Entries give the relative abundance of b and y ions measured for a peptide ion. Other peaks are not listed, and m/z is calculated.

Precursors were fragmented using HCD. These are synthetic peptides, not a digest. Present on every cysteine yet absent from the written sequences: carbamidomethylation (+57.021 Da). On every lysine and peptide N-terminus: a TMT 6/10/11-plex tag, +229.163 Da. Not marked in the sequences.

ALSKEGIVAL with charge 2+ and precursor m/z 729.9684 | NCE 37
1158.729 [4%] [y9] 1157.729 [2%] [b7] 1045.646 [4%] [y8]
1044.645 [2%] [b6] 987.624 [1%] [b5] 958.613 [1%] [y7]
664.421 [38%] [b9^2] 628.903 [78%] [b8^2] 579.868 [38%] [y9^2]
579.368 [100%] [b7^2] 523.326 [16%] [y8^2] 522.826 [55%] [b6^2]
501.323 [4%] [b3] 494.316 [19%] [b5^2] 415.292 [1%] [y4]
414.291 [10%] [b2] 302.207 [2%] [y3] 301.207 [17%] [b1]
203.139 [4%] [y2] 132.102 [1%] [y1]

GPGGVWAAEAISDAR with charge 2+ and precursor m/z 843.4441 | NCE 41
1440.732 [2%] [b13] 1399.696 [6%] [y14] 1245.622 [1%] [y12]
1125.589 [7%] [b10] 1089.532 [7%] [y10] 1054.552 [10%] [b9]
925.509 [9%] [b8] 903.453 [4%] [y9] 854.472 [14%] [b7]
832.416 [5%] [y8] 783.435 [14%] [b6] 761.379 [2%] [y7]
632.336 [13%] [y6] 597.356 [29%] [b5] 561.299 [2%] [y5]
498.287 [17%] [b4] 448.215 [2%] [y4] 441.266 [5%] [b3]
361.183 [3%] [y3] 287.192 [31%] [b1] 246.156 [100%] [y2]
175.119 [24%] [y1]

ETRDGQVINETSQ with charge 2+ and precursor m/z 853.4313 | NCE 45
1015.537 [29%] [b7] 916.469 [36%] [b6] 788.410 [40%] [b5]
731.389 [17%] [b4] 621.836 [73%] [b9^2] 616.362 [18%] [b3]
564.814 [22%] [b8^2] 508.272 [40%] [b7^2] 460.260 [17%] [b2]
458.738 [73%] [b6^2] 359.213 [65%] [b1] 234.108 [58%] [y2]
147.076 [100%] [y1]

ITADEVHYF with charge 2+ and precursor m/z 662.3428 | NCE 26
995.536 [9%] [b7] 981.431 [1%] [y8] 858.477 [92%] [b6]
759.409 [37%] [b5] 694.320 [2%] [y5] 630.366 [13%] [b4]
579.803 [36%] [b8^2] 565.277 [4%] [y4] 515.339 [1%] [b3]
498.272 [100%] [b7^2] 466.208 [16%] [y3] 444.302 [1%] [b2]
343.254 [3%] [b1] 329.150 [7%] [y2]

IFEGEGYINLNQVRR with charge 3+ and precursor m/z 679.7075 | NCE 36
1252.641 [6%] [b9] 1138.598 [6%] [b8] 1025.514 [50%] [b7]
932.002 [12%] [b14^2] 899.517 [12%] [y7] 862.451 [94%] [b6]
847.934 [12%] [y14^2] 805.429 [31%] [b5] 709.879 [19%] [y12^2]
681.368 [19%] [y11^2] 676.387 [25%] [b4] 672.390 [12%] [y5]
619.365 [31%] [b3] 616.847 [25%] [y10^2] 490.323 [25%] [b2]
450.262 [6%] [y7^2] 393.241 [6%] [y6^2] 343.254 [50%] [b1]
175.119 [100%] [y1]

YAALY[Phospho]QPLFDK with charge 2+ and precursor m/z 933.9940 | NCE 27
1491.712 [16%] [b10] 1474.754 [7%] [y10] 1403.717 [10%] [y9]
1376.685 [5%] [b9] 1332.680 [8%] [y8] 1229.617 [9%] [b8]
1219.596 [10%] [y7] 1019.480 [29%] [b6] 976.567 [10%] [y6]
891.422 [21%] [b5] 848.508 [42%] [y5] 751.455 [3%] [y4]
648.392 [25%] [b4] 638.371 [27%] [y3] 535.308 [37%] [b3]
491.303 [20%] [y2] 464.271 [47%] [b2] 393.234 [35%] [b1]
376.276 [100%] [y1]

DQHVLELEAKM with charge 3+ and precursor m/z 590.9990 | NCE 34
1161.675 [2%] [y8] 1064.594 [2%] [b7] 1062.607 [15%] [y7]
951.510 [6%] [b6] 949.523 [20%] [y6] 822.467 [5%] [b5]
820.480 [22%] [y5] 709.383 [14%] [b4] 707.396 [32%] [y4]
610.315 [63%] [b3] 597.322 [6%] [b8^2] 578.353 [37%] [y3]
532.801 [9%] [b7^2] 507.316 [19%] [y2] 476.258 [58%] [b6^2]
473.256 [32%] [b2] 411.737 [25%] [b5^2] 355.195 [64%] [b4^2]
345.197 [15%] [b1] 305.661 [100%] [b3^2] 150.058 [2%] [y1]